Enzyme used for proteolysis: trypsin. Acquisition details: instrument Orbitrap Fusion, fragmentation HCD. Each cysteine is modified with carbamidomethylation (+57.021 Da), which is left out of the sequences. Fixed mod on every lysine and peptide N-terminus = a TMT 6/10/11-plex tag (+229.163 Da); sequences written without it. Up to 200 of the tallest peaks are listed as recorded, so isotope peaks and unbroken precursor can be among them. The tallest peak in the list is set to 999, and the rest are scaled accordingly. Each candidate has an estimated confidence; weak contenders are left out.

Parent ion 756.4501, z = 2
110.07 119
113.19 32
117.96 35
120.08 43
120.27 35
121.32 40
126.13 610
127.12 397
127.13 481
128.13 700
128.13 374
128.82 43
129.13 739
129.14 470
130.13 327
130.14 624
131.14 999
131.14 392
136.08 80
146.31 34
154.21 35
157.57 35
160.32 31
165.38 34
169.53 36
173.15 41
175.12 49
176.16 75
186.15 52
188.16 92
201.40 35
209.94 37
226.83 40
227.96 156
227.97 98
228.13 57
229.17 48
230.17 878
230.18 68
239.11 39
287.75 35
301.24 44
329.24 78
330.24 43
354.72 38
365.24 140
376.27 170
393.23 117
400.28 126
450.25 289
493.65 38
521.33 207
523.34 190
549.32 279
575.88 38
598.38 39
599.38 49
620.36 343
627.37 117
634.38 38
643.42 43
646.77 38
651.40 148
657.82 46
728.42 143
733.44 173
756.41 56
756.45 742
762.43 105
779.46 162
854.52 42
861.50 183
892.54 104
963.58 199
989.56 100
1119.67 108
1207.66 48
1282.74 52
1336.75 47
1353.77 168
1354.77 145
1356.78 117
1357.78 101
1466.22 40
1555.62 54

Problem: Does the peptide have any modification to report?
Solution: None to report.

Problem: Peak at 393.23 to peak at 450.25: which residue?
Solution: Spacing 57.02 -> glycine (G), residue mass 57.02.

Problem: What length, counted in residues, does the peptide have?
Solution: Residue count: 9.

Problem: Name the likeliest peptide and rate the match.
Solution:
1. YGVAIQQFK, 0.99

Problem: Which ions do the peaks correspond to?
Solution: [(131.14, "tag reporter"), (230.17, "intact tag"), (756.45, "precursor(2+)"), (129.13, "tag reporter"), (128.13, "tag reporter"), (130.14, "tag reporter"), (126.13, "tag reporter"), (127.13, "tag reporter"), (129.14, "tag reporter"), (127.12, "tag reporter"), (131.14, "tag reporter"), (128.13, "tag reporter"), (620.36, "b4"), (130.13, "tag reporter"), (450.25, "b2"), (549.32, "b3"), (521.33, "a3"), (963.58, "y6"), (523.34, "y2"), (861.50, "b6"), (733.44, "b5"), (376.27, "y1"), (779.46, "y4"), (651.40, "y3"), (365.24, "a1"), (393.23, "b1"), (1119.67, "y8"), (762.43, "y4-NH3"), (892.54, "y5"), (989.56, "b7"), (136.08, "imm. Y"), (228.13, "GVA internal"), (120.08, "imm. F"), (634.38, "y3-NH3")]